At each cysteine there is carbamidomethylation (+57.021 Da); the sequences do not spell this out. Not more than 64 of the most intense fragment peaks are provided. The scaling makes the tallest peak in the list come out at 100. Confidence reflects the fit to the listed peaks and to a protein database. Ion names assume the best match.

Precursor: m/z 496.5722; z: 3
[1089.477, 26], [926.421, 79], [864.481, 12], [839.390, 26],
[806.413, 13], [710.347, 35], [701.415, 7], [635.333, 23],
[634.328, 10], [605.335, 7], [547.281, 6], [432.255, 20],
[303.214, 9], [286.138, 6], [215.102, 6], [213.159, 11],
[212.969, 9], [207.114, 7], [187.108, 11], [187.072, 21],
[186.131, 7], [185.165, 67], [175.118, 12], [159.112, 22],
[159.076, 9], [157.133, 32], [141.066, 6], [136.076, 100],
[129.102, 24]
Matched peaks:
y1 +R: 175.118
y2 +K: 303.214
y3 +E: 432.255
y4 +D: 547.281
y5 +Y: 710.347
y6 +E: 839.390
y7 +S: 926.421
y8 +Y: 1089.477
b2 +IV: 213.159
a2: 185.165
internal DA-CO: 159.076
internal DA: 187.072
internal VD-CO: 187.108
internal VD: 215.102
internal VDA: 286.138
imm. Y: 136.076
Proposed sequence: IVDAYSEYDEKR (confidence 99%)
Mass error: +0.5 ppm
Matched intensity: 71%
Bonds covered: 9 of 11
Observed mass: 1486.695 Da

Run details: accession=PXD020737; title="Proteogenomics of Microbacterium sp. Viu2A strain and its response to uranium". Species: Microbacterium sp. Recorded for this sample: strain: Viu2A. Enzyme used for proteolysis: trypsin. Mass spectrometer: Q Exactive HF.